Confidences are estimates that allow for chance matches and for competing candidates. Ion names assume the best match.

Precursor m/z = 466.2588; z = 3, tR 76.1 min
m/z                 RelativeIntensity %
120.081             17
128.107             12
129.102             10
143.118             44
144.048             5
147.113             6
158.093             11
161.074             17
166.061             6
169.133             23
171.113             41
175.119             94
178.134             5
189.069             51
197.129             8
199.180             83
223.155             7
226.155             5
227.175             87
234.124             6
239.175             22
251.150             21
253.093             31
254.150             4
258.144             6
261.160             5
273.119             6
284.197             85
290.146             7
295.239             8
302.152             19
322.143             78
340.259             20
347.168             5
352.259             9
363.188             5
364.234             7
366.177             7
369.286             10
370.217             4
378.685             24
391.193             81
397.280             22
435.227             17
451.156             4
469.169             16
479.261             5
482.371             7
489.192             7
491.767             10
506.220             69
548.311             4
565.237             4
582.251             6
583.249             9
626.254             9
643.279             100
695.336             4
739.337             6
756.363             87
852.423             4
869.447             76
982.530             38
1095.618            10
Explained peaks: 175.119 = y1+ +R; 290.146 = y2+ +D; 391.193 = y3+ +T; 506.220 = y4+ +D; 643.279 = y5+ +H; 322.143 = y5++; 756.363 = y6+ +L; 378.685 = y6++; 869.447 = y7+ +L; 435.227 = y7++; 982.530 = y8+ +L; 491.767 = y8++; 1095.618 = y9+ +L; 548.311 = y9++; 189.069 = b2+ +MG; 302.152 = b3+ +L; 158.093 = y1-NH3+; 273.119 = y2-NH3+; 489.192 = y4-NH3+; 626.254 = y5-NH3+; 739.337 = y6-NH3+; 852.423 = y7-NH3+; 161.074 = a2+; 143.118 = int. GL-CO; 171.113 = int. GL; 199.180 = int. LL-CO; 223.155 = int. LH-CO; 227.175 = int. LL; 251.150 = int. LH; 253.093 = int. HD; 284.197 = int. GLL; 340.259 = int. LLL; 364.234 = int. LLH; 366.177 = int. LHD; 397.280 = int. GLLL; 469.169 = int. HDTD; 479.261 = int. LLHD
Likeliest peptide: MGLLLLLHDTDR
Est. probability: 0.99
Lower-ranked matches: none in contention
Elemental formula: C61H105N17O18S
Calculated mass: 1395.7544 Da
Precursor mass error: +0.1 ppm
Matched intensity: 86%
Bonds covered: 10 of 11
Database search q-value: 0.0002
Observed mass: 1395.755 Da
Residues the ladder does not order: M1-G2

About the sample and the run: Protease: trypsin. The measurements were made on Q Exactive.